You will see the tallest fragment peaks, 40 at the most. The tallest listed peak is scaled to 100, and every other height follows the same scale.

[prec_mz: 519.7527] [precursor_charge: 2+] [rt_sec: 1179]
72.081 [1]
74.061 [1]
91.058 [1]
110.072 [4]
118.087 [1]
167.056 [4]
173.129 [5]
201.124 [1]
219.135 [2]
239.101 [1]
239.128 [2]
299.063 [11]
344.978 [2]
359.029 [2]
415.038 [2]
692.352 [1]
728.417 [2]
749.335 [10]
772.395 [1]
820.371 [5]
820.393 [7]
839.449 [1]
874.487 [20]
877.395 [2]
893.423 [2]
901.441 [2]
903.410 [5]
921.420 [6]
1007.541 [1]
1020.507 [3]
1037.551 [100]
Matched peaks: 118.09: y1, 219.14: y2, 772.40: y8, 901.44: y9, 749.34: b7, 820.37: b8, 921.42: b9, 201.12: y2-H2O, 903.41: b9-H2O, 893.42: a9, 72.08: V immonium, 74.06: T immonium, 110.07: H immonium
Ranking: {"HERPGGDATV": 0.99}
Formula: C42H67N15O16 | Theoretical neutral mass: 1037.4890 Da | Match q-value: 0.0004 | Neutral mass: 1037.491 Da | Residues whose order the peaks leave open: R3-D7

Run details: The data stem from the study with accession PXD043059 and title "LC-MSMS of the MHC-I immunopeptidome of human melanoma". The biological source of the sample is Homo sapiens. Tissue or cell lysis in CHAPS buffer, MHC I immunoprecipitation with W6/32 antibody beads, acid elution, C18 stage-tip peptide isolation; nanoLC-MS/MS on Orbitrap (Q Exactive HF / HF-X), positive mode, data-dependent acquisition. Experimental condition: extract: MHC class I immunoprecipitated peptides. No protease was used to prepare these peptides.